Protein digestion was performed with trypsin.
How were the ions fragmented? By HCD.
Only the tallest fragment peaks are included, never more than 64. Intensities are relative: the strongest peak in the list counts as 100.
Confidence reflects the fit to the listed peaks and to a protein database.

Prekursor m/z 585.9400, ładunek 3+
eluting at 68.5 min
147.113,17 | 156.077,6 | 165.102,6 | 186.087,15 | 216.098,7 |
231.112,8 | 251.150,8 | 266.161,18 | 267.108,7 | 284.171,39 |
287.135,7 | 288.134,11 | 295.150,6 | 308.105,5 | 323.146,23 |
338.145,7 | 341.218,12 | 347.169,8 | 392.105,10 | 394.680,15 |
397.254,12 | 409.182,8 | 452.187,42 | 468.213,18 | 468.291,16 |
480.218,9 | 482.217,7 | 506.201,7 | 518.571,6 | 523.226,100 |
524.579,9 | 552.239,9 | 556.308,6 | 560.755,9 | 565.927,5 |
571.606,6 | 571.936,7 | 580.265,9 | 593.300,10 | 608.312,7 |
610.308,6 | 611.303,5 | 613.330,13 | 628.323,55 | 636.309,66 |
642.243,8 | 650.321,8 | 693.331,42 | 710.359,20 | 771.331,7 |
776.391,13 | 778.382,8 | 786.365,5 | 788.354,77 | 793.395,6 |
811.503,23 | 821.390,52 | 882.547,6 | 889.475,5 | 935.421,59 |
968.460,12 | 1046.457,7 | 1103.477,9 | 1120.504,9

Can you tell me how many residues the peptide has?
Peptide length = 15 residues.

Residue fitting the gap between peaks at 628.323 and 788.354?
Here the gap is 160.031, a match for cysteine (C) with carbamidomethylation with its residue mass of 160.031.

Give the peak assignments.
523.226 b5; 788.354 y6; 636.309 b6; 935.421 y7; 628.323 y5; 821.390 b8; 693.331 b7; 452.187 b4; 284.171 y2; 323.146 b3; 468.213 y7++; 266.161 y2-H2O; 147.113 y1; 468.291 y4; 186.087 b2; 394.680 y6++; 968.460 b9; 397.254 y3; 392.105 int C[Carbamidomethyl]C[Carbamidomethyl]A; 552.239 y9-NH3++; 580.265 parent-NH3+++; 1103.477 y9-NH3; 560.755 y9++; 1120.504 y9; 347.169 b7++; 251.150 int LH; 409.182 int AHEA; 338.145 int AHE; 608.312 a6; 771.331 y6-NH3; 267.108 int HE; 1046.457 y8-NH3; 482.217 int C[Carbamidomethyl]ALH; 793.395 a8; 295.150 a3; 308.105 int FC[Carbamidomethyl]

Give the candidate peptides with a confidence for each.
[Carbamyl]-AAHEALGQFC[Carbamidomethyl]C[Carbamidomethyl]ALHK (99%)

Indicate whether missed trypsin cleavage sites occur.
No.

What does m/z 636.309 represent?
The peak at m/z 636.309 is b6: the first 6 residues (AAHEAL), charge 1+.

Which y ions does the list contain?
y1, y2, y3, y4, y5, y6, y7 and y9.

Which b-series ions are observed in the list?
b2, b3, b4, b5, b6, b7, b8 and b9.